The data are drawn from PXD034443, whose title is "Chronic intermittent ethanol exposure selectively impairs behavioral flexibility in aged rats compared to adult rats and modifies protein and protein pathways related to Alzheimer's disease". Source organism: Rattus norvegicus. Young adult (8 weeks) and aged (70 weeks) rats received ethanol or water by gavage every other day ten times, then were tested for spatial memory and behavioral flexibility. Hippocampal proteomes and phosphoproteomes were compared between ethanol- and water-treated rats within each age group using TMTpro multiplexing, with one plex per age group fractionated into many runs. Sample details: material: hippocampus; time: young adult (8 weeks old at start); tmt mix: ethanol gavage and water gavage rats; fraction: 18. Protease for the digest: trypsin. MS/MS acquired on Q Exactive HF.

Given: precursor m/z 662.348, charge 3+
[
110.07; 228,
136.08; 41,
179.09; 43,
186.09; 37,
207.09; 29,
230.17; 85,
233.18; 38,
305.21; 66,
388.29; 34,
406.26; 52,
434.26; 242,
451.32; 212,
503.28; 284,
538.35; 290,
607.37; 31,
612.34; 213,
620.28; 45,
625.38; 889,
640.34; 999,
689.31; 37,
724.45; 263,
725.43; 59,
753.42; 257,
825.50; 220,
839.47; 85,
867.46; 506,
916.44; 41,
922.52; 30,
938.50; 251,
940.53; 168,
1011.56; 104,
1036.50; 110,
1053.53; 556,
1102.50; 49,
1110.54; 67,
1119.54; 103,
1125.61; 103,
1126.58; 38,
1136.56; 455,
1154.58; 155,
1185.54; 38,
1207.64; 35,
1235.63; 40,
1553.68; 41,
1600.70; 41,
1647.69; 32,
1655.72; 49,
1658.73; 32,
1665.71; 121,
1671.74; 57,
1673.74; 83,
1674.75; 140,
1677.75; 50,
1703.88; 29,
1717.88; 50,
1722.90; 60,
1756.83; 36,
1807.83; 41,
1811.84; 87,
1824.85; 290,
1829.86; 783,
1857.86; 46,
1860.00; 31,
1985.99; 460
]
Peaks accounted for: y3 = 625.38 | y2 = 538.35 | y4 = 724.45 | b1 = 434.26 | immonium H = 110.07 | y5 = 825.50 | y1 = 451.32 | y6 = 940.53 | y7 = 1011.56 | y8 = 1125.61 | whole tag = 305.21 | a1 = 406.26 | y3-18 = 607.37 | y6-18 = 922.52
Possible peptides: {"[TMTpro]-EC[Carbamidomethyl]H[Oxidation]LNADTVSSK[TMTpro]": "75%", "anything else": "25%"}
Neutral mass: 1984.022 Da